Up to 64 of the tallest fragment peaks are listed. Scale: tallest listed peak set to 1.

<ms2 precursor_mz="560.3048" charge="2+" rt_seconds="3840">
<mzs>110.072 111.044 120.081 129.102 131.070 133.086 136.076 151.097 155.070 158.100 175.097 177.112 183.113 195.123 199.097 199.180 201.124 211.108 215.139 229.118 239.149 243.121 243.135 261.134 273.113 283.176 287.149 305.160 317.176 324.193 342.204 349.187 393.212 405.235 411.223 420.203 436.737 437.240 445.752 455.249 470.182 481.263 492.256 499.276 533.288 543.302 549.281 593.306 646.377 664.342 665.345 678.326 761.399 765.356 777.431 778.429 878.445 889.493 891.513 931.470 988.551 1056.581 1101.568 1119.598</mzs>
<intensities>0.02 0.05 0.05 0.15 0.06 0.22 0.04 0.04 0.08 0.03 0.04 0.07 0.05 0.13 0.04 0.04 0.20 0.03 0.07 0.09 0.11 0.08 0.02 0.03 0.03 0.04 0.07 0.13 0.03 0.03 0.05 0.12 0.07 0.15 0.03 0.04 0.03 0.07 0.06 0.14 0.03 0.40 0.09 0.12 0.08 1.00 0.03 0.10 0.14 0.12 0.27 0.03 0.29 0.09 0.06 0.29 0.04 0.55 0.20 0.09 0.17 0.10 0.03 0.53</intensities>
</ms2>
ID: MVKDLINRM
Confidence in the match: 99%
Mods: none
Formula: C47H86N14O13S2
Calculated monoisotopic mass: 1118.5940 Da
Precursor mass error: +0.9 ppm
Intensity explained: 21%
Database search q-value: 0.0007
Protein: Vigilin (HDLBP, Q00341)
Species: Homo sapiens
Annotation: 420.203 [y3]; 533.288 [y4]; 646.377 [y5]; 761.399 [y6]; 889.493 [y7]; 436.737 [y7-NH3++]; 1119.598 [prec]

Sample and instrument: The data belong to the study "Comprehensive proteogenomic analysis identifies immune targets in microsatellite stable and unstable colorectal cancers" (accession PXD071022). This sample is of Homo sapiens origin. Conditions of this sample: material: primary tumor tissue (colon); clinical group: colorectal adenocarcinoma; extract: HLA class I peptides (W6/32 immunoprecipitation). No protease was added before measurement. Spectra from Orbitrap Ascend.